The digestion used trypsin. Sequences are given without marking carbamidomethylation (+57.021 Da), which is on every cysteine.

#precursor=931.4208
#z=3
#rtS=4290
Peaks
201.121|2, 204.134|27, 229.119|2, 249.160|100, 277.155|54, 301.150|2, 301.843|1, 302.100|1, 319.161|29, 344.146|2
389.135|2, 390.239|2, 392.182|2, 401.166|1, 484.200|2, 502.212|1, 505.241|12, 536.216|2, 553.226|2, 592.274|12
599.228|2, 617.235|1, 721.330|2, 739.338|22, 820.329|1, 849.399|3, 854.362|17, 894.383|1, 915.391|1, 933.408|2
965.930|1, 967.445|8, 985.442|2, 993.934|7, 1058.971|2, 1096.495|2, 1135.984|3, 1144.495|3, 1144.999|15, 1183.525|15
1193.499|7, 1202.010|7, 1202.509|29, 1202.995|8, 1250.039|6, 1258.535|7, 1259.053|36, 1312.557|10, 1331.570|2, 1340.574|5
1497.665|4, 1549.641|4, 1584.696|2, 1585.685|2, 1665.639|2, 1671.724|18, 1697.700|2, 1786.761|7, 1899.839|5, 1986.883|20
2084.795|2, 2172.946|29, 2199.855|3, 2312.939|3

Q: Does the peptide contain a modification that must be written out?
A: Yes, deamidation on N23.

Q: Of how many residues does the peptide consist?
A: It contains 25 residues.

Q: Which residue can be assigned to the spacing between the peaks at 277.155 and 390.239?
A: Peak-to-peak difference 113.084; matches leucine or isoleucine (L/I), residue mass 113.084.

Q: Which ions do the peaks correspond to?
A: internal SL = 201.121; y2 = 204.134; internal LD = 229.119; a2 = 249.160; b2 = 277.155; y3-H2O = 301.150; y3 = 319.161; internal LDD = 344.146; b3 = 390.239; internal YLD = 392.182; internal LDDG = 401.166; y4 = 505.241; y5 = 592.274; y6-H2O = 721.330; y6 = 739.338; y7 = 854.362; y8 = 967.445; y18-NH3^2 = 985.442; y18^2 = 993.934; y9 = 1096.495; b21-NH3^2 = 1135.984; b21^2 = 1144.495; y10 = 1183.525; y22-NH3^2 = 1193.499; y22^2 = 1202.010; y23-NH3^2 = 1250.039; y23^2 = 1258.535; y11 = 1312.557; y24-NH3^2 = 1331.570; y13 = 1497.665; y14 = 1584.696; y15 = 1671.724; y16 = 1786.761; y17 = 1899.839; y18 = 1986.883; y20 = 2172.946

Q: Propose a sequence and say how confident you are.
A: LYLDDGESLDSSGKESEIDFSWN[+0.9840]GK (0.99)

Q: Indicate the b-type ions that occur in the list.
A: b2, b3 and b21.

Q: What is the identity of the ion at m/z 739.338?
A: m/z: 739.338 | Ion: y6 | Description: the last 6 residues (FSWNGK), charge 1+

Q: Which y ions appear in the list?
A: y2, y3, y4, y5, y6, y7, y8, y9, y10, y11, y13, y14, y15, y16, y17, y18, y20, y22 and y23.

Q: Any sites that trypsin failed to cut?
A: Total missed: 1 (after K14).